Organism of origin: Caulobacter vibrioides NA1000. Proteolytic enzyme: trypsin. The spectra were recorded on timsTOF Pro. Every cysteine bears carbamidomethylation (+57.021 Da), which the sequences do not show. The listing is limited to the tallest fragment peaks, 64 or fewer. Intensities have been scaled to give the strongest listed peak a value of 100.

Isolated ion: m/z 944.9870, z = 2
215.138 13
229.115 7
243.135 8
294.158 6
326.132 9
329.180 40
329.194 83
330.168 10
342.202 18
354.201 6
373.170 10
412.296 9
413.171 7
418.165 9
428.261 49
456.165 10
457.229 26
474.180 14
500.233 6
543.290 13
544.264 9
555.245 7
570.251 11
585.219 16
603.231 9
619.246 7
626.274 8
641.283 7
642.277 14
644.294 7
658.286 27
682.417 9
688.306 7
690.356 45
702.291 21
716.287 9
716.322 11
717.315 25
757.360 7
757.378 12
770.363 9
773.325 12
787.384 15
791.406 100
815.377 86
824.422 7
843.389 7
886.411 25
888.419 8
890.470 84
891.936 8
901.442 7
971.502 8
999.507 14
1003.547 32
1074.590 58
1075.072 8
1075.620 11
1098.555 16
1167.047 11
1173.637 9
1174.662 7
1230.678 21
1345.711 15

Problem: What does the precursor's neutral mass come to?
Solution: 1887.959 Da. Working: subtract the proton mass 1.00728 from the m/z, then multiply by 2.

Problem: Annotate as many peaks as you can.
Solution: 329.194 -> y3+ +PGR | 428.261 -> y4+ +V | 543.290 -> y5+ +D | 690.356 -> y6+ +F | 791.406 -> y7+ +T | 890.470 -> y8+ +V | 1003.547 -> y9+ +L | 1074.590 -> y10+ +A | 1230.678 -> y12+ +GV | 1345.711 -> y13+ +D | 243.135 -> b2+ +IE | 342.202 -> b3+ +V | 457.229 -> b4+ +D | 544.264 -> b5+ +S | 716.322 -> b7+ +DG | 815.377 -> b8+ +V | 886.411 -> b9+ +A | 999.507 -> b10+ +L | 1098.555 -> b11+ +V | 641.283 -> b6-H2O+ | 215.138 -> a2+ | 787.384 -> a8+ | 971.502 -> a10+

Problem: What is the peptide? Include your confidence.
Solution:
1. IEVDSDGVALVTFDVPGR	near certain, 99%

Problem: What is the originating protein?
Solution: Multifunctional fatty acid oxidation complex subunit alpha FadJ (CCNA_00074, A0A0H3C4F3), residues 6 to 23.

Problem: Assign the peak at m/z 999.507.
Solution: The annotation at m/z 999.507 is b10+, which stands for the first 10 residues (IEVDSDGVAL), charge 1+.

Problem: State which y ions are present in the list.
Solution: y3, y4, y5, y6, y7, y8, y9, y10, y12 and y13.